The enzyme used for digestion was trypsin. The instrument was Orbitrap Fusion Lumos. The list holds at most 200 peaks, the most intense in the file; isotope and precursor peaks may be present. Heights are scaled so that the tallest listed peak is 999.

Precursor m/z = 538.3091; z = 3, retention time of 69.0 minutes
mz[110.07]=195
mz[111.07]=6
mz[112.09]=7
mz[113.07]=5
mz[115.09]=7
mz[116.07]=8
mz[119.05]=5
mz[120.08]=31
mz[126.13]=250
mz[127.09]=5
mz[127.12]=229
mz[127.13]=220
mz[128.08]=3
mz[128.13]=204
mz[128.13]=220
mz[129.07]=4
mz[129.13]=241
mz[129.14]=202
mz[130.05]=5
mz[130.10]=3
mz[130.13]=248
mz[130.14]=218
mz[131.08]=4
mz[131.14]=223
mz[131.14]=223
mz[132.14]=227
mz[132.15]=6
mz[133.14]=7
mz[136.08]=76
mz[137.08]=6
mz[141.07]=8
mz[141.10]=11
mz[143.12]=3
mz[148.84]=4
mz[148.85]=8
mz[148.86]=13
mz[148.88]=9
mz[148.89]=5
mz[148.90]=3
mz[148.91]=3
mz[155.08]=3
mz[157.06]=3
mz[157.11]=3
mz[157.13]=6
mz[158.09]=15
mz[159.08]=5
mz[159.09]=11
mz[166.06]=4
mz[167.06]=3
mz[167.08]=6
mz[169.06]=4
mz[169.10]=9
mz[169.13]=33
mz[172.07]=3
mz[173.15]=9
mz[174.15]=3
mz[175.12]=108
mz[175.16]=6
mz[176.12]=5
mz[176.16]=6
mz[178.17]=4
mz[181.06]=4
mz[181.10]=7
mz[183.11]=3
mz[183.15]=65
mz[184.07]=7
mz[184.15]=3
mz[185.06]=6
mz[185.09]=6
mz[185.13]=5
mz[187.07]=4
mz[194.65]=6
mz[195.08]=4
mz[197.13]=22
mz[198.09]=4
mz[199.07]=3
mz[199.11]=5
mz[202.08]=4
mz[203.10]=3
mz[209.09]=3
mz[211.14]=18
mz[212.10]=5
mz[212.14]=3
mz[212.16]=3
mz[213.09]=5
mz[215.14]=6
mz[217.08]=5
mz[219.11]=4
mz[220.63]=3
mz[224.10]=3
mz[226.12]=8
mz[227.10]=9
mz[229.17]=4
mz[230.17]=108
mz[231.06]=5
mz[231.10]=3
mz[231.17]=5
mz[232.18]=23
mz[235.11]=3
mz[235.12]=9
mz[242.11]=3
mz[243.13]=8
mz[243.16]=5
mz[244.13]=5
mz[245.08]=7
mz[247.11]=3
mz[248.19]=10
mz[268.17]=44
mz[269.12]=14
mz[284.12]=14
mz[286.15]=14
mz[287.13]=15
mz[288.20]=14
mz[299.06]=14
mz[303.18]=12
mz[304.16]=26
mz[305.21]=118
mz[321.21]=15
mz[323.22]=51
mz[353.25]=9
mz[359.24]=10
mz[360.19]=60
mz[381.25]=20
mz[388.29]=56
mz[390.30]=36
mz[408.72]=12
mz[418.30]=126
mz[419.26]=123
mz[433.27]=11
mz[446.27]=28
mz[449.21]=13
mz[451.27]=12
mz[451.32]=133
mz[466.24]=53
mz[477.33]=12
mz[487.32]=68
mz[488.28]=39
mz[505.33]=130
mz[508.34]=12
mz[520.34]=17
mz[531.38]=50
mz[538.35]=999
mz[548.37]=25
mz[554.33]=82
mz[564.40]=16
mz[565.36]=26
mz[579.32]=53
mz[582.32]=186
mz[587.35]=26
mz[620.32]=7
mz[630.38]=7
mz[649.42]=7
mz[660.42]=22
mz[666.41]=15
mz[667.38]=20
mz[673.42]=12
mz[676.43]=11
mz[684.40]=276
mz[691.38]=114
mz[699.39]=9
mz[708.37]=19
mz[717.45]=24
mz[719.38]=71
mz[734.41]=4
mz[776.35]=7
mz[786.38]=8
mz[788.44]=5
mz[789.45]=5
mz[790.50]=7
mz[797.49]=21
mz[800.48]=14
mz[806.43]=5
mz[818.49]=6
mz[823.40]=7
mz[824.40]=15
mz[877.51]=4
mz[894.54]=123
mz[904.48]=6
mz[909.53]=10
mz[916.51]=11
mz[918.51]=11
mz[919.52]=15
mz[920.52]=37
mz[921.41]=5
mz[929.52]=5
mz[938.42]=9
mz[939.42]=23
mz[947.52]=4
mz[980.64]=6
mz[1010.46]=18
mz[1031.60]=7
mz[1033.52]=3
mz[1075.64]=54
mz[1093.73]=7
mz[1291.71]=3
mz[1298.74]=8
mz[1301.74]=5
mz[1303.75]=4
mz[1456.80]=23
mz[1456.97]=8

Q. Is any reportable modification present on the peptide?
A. Yes, the following: a TMTpro tag on the N-terminus.

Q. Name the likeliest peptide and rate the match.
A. (tmtpro)-NYHPLPVALER (very strong)

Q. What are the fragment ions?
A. 175.12 y1; 304.16 y2; 488.28 y4; 587.35 y5; 684.40 y6; 797.49 y7; 894.54 y8; 1031.60 y9; 419.26 b1; 582.32 b2; 719.38 b3; 360.19 b3^2; 408.72 b4^2; 929.52 b5; 157.11 y1-H2O; 158.09 y1-NH3; 286.15 y2-H2O; 287.13 y2-NH3; 667.38 y6-NH3; 877.51 y8-NH3; 554.33 a2; 691.38 a3; 157.13 internal AL-CO; 169.13 internal PV-CO; 183.15 internal PL-CO; 185.13 internal AL; 197.13 internal PV; 211.14 internal PL; 215.14 internal LE-CO; 235.12 internal HP; 243.13 internal LE; 268.17 internal PVA; 381.25 internal LPVA; 110.07 imm(H); 112.09 imm(R-NH3); 136.08 imm(Y); 305.21 whole tag; 126.13 reporter ion; 127.12 reporter ion; 127.13 reporter ion; 128.13 reporter ion; 128.13 reporter ion; 129.13 reporter ion; 129.14 reporter ion; 130.13 reporter ion; 130.14 reporter ion; 131.14 reporter ion; 131.14 reporter ion; 132.14 reporter ion; 132.15 reporter ion; 133.14 reporter ion; 111.07 imm(H)+i; 137.08 imm(Y)+i; 176.12 y1+i; 184.15 internal PL-CO+i

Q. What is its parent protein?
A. Ornithine aminotransferase, mitochondrial (Oat, P29758), residues 54 to 64.

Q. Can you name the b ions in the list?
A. b1, b2, b3, b4 and b5.

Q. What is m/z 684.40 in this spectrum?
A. Assignment for m/z 684.40: y6, i.e. the last 6 residues (PVALER), charge 1+.